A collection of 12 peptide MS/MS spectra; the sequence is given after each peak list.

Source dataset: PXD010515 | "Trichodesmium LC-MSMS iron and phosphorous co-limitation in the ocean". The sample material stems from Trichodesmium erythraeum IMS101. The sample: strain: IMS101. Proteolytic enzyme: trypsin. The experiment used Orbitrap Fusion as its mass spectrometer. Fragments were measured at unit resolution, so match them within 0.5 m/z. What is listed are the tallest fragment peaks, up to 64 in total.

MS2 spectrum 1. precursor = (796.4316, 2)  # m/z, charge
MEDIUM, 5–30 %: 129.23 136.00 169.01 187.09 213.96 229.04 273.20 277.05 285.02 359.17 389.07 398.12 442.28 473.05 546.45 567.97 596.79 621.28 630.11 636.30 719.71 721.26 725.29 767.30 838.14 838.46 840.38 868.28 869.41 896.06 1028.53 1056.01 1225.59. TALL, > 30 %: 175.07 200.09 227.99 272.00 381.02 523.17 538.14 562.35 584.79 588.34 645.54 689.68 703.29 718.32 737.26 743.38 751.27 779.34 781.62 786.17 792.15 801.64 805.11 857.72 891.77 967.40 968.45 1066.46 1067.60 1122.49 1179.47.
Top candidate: NLGQLVETLQSHPR, 0.99
Formula: C68H114N22O22
Share of listed intensity explained: 20%
Bond coverage: 10 of 13
Observed mass: 1590.849 Da
Peak labels:
y(1) 175.07
y(2) 272.00
y(6) 737.26
y(7) 838.46
y(8) 967.40
y(9) 1066.46
y(10) 1179.47
b(2) 227.99
b(3) 285.02
b(9) 968.45
a(2) 200.09
y(9) iso1 1067.60

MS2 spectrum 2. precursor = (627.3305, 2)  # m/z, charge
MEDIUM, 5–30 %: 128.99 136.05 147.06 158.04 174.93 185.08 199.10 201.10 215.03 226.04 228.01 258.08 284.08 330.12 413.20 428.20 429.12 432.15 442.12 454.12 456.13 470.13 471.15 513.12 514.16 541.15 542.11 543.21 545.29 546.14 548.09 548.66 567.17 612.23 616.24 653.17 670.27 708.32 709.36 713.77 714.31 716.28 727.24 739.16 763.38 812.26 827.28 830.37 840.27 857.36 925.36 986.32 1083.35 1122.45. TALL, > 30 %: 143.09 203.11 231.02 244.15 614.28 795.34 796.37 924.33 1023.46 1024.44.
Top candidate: MVVESYIGSLR, 0.99
Formula: C55H92N14O17S
Share of listed intensity explained: 41%
Bond coverage: 8 of 10
Observed mass: 1252.646 Da
Peak labels:
y(1) 174.93
y(4) 432.15
y(5) 545.29
y(6) 708.32
y(7) 795.34
y(8) 924.33
y(9) 1023.46
y(10) 1122.45
b(2) 231.02
b(3) 330.12
y(1)-17 158.04
a(2) 203.11
imm. Y 136.05
y(6) iso1 709.36
y(7) iso1 796.37
y(8) iso1 925.36
y(9) iso1 1024.44

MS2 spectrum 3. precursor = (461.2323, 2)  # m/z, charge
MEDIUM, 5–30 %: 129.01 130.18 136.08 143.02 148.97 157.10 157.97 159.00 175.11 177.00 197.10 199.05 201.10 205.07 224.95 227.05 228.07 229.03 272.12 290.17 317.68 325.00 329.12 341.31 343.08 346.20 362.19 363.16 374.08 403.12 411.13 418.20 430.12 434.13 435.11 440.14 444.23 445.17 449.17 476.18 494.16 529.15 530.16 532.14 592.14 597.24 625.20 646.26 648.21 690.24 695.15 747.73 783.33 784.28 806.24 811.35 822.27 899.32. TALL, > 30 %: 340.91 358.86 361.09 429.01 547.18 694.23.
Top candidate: RDSGMSIR, 0.90
Formula: C35H64N14O13S
Share of listed intensity explained: 20%
Bond coverage: 4 of 7
Observed mass: 920.450 Da
Peak labels:
y(1) 175.11
b(2) 272.12
b(3) 358.86
b(5) 547.18
y(1)-18 157.10
b(5)-18 529.15
a(1) 129.01

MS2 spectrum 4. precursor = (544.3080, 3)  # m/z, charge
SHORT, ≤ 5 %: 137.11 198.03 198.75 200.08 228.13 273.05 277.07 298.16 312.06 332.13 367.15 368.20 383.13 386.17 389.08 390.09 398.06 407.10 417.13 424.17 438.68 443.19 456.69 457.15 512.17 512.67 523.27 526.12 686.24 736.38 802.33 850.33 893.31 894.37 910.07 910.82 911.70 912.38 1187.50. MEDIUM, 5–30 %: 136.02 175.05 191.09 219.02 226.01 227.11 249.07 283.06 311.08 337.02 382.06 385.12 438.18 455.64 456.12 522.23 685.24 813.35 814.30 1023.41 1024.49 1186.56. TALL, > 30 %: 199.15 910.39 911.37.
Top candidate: LIAFYLPQYHPIR, 0.99
Formula: C81H119N19O17
Share of listed intensity explained: 58%
Bond coverage: 10 of 12
Observed mass: 1629.902 Da
Peak labels:
y(1) 175.05
y(3) 385.12
y(4) 522.23
y(5) 685.24
y(6) 813.35
y(6)^2+ 407.10
y(7) 910.39
y(7)^2+ 455.64
y(8) 1023.41
y(8)^2+ 512.17
y(9) 1186.56
b(2) 227.11
b(3) 298.16
y(3)-18 367.15
y(3)-17 368.20
a(2) 199.15
imm. Y 136.02
y(3) iso1 386.17
y(4) iso1 523.27
y(5) iso1 686.24
y(8) iso1 1024.49
y(9) iso1 1187.50

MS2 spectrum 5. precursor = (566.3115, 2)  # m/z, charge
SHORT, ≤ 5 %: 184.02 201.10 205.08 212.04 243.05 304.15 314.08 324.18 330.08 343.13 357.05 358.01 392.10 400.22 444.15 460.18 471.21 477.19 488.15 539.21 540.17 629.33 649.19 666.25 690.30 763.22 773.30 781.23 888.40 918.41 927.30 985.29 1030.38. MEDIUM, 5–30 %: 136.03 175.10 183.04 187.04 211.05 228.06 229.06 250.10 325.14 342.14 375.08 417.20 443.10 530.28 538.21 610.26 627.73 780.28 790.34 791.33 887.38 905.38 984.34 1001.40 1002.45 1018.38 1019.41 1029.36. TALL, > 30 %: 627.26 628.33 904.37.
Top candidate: LNNYPLIER, 0.99
Formula: C51H82N14O15
Share of listed intensity explained: 59%
Bond coverage: 8 of 8
Observed mass: 1130.608 Da
Peak labels:
y(1) 175.10
y(2) 304.15
y(3) 417.20
y(4) 530.28
y(5) 627.26
y(6) 790.34
y(7) 904.37
y(8) 1018.38
b(2) 228.06
b(3) 342.14
y(3)-17 400.22
y(5)-17 610.26
y(6)-17 773.30
y(7)-17 887.38
y(8)-17 1001.40
b(2)-17 211.05
b(3)-18 324.18
b(3)-17 325.14
b(4)-17 488.15
a(4) 477.19
imm. Y 136.03
y(6) iso1 791.33
y(7)-17 iso1 888.40
y(7) iso1 905.38

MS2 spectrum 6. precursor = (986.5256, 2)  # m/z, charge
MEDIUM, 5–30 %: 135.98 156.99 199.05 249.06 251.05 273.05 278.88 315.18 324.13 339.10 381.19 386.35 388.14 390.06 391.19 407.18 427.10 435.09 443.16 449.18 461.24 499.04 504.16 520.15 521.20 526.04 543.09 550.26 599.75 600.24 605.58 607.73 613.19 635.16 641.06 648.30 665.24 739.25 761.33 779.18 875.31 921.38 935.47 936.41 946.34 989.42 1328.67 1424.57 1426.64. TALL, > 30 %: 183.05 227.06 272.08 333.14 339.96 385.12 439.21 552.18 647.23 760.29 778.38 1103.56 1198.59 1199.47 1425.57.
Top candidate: IGVDYPEPIIDLWQSVK, 0.99
Formula: C93H142N20O27
Share of listed intensity explained: 25%
Bond coverage: 8 of 16
Observed mass: 1971.037 Da
Peak labels:
y(3) 333.14
y(4) 461.24
y(5) 647.23
y(6) 760.29
y(7) 875.31
y(10) 1198.59
y(10)^2+ 599.75
y(12) 1424.57
b(4) 385.12
y(4)-18 443.16
a(5) 520.15
imm. Y 135.98
y(5) iso1 648.30

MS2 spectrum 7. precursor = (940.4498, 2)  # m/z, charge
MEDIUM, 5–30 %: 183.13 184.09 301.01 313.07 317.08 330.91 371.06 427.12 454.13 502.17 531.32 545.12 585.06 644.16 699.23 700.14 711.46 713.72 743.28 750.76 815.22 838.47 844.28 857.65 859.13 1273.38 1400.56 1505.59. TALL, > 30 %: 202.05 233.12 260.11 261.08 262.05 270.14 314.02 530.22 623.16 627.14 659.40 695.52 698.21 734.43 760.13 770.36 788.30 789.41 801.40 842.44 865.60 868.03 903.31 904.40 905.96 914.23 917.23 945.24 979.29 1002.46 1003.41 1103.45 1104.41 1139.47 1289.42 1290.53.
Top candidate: FLNSEGETVDEEGNVIK, 0.99
Formula: C80H126N20O32
Share of listed intensity explained: 39%
Bond coverage: 10 of 16
Observed mass: 1878.885 Da
Peak labels:
y(2) 260.11
y(5) 530.22
y(6) 659.40
y(7) 788.30
y(8) 903.31
y(9) 1002.46
y(9)^2+ 502.17
y(10) 1103.45
y(12) 1289.42
y(14) 1505.59
b(2) 261.08
y(13)-18 1400.56
a(2) 233.12
y(5) iso1 531.32
y(8) iso1 904.40
y(10) iso1 1104.41
y(12) iso1 1290.53

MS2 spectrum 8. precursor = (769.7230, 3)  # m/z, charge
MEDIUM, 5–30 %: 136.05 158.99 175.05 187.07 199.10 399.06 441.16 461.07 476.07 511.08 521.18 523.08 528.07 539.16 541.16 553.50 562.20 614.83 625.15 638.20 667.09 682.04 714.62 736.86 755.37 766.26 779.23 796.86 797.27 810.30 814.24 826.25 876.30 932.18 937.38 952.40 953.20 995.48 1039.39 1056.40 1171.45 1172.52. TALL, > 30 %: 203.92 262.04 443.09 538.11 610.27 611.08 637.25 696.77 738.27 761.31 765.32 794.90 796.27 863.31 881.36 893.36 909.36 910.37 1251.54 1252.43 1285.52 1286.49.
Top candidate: NRLPEWLINDYQQVFESR, 0.99
Formula: C104H155N29O31
Share of listed intensity explained: 51%
Bond coverage: 12 of 17
Observed mass: 2306.147 Da
Peak labels:
y(1) 175.05
y(2) 262.04
y(4) 538.11
y(5) 637.25
y(6) 765.32
y(7) 893.36
y(8) 1056.40
y(9) 1171.45
y(10) 1285.52
b(5) 610.27
b(6) 796.27
b(6)^2+ 399.06
b(7) 909.36
b(10) 1251.54
y(4)-17 521.18
y(8)-17 1039.39
b(6)-17 779.23
y(7)-17 or b(14)-18^2+ 876.30
imm. W 158.99
y(4) iso1 539.16
b(5) iso1 611.08
y(5) iso1 638.20
y(6) iso1 766.26
b(7) iso1 910.37
y(9) iso1 1172.52
y(10) iso1 1286.49

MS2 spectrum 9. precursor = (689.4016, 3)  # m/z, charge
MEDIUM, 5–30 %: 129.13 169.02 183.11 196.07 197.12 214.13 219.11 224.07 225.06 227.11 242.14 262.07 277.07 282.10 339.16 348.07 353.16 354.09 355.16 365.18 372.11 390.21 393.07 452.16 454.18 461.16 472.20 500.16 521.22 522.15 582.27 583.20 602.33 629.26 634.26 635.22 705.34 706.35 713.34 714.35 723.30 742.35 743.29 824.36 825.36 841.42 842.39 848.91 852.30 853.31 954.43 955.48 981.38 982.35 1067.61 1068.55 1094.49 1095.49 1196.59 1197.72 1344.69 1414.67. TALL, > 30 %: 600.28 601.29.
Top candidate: QIEPAIAFELIQIPIKDK, 0.99
Formula: C97H160N22O27
Share of listed intensity explained: 63%
Bond coverage: 12 of 17
Observed mass: 2065.183 Da
Peak labels:
y(2) 262.07
y(3) 390.21
y(5) 600.28
y(6) 713.34
y(7) 841.42
y(8) 954.43
y(9) 1067.61
y(10) 1196.59
y(12) 1414.67
y(15)^2+ 848.91
b(2) 242.14
b(7) 723.30
b(9)^2+ 500.16
y(3)-18 372.11
y(5)-18 582.27
y(5)-17 583.20
y(7)-17 824.36
b(2)-18 224.07
b(2)-17 225.06
b(5)-18 521.22
b(6)-18 634.26
b(7)-18 705.34
b(8)-18 852.30
b(9)-18 981.38
b(10)-18 1094.49
a(2) 214.13
y(5) iso1 601.29
b(7)-18 iso1 706.35
y(7)-17 iso1 825.36
y(7) iso1 842.39
y(8) iso1 955.48
b(9)-18 iso1 982.35
y(9) iso1 1068.55
b(10)-18 iso1 1095.49
y(10) iso1 1197.72

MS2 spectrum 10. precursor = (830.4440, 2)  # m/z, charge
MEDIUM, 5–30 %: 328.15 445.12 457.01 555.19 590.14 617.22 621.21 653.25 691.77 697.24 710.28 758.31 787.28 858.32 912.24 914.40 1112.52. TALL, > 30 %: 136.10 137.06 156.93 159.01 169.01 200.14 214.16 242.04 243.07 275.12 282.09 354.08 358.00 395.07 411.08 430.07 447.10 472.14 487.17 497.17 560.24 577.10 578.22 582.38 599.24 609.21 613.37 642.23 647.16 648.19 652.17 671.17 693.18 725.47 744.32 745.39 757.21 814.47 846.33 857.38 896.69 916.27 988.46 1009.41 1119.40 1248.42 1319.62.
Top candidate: QLVAEMMILAGEVGAK, 0.99
Formula: C72H126N18O22S2
Share of listed intensity explained: 24%
Bond coverage: 9 of 15
Observed mass: 1658.873 Da
Peak labels:
y(3) 275.12
y(6) 560.24
y(8) 744.32
y(9) 857.38
y(10) 988.46
y(11) 1119.40
y(12) 1248.42
y(13) 1319.62
y(14)^2+ 710.28
b(2) 242.04
a(2) 214.16
y(8) iso1 745.39

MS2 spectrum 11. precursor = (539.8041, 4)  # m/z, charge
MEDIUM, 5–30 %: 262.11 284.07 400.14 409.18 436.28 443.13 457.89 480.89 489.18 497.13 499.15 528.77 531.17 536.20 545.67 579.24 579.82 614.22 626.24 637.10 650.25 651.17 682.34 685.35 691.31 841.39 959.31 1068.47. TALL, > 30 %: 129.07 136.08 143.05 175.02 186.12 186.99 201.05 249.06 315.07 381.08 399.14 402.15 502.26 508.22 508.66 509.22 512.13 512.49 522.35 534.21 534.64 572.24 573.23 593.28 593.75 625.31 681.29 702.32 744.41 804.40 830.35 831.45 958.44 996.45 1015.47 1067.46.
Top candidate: KLRPGEPPTIAGGEQLLHSR, 0.99
Formula: C94H158N30O28
Share of listed intensity explained: 30%
Bond coverage: 10 of 19
Observed mass: 2155.187 Da
Peak labels:
y(1) 175.02
y(2) 262.11
y(3) 399.14
y(4) 512.13
y(5) 625.31
y(9) 996.45
y(9)^2+ 499.15
y(10) 1067.46
y(10)^2+ 534.21
b(6) 681.29
b(9)^2+ 489.18
b(10)^2+ 545.67
b(14)^2+ 702.32
y(18)^2+ or b(9)-18 958.44
y(5) iso1 626.24
b(6) iso1 682.34
y(10) iso1 1068.47

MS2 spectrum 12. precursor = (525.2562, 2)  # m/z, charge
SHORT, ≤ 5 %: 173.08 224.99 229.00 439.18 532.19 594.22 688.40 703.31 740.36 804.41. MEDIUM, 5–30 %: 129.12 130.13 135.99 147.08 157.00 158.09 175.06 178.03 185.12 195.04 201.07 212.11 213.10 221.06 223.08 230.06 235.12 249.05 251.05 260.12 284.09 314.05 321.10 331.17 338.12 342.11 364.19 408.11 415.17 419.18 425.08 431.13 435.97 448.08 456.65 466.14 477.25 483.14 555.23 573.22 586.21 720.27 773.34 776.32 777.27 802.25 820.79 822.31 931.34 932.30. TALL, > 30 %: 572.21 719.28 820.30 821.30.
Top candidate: TQTFFSYR, 0.99
Formula: C49H68N12O14
Share of listed intensity explained: 58%
Bond coverage: 6 of 7
Observed mass: 1048.498 Da
Peak labels:
y(1) 175.06
y(2) 338.12
y(3) 425.08
y(4) 572.21
y(5) 719.28
y(6) 820.30
b(2) 230.06
b(3) 331.17
y(1)-18 157.00
y(1)-17 158.09
y(2)-17 321.10
y(3)-17 408.11
y(4)-17 555.23
y(6)-18 802.25
y(7)-17 931.34
b(2)-18 212.11
b(2)-17 213.10
b(3)-17 314.05
imm. Y 135.99
y(4) iso1 573.22
y(5) iso1 720.27
y(7)-17 iso1 932.30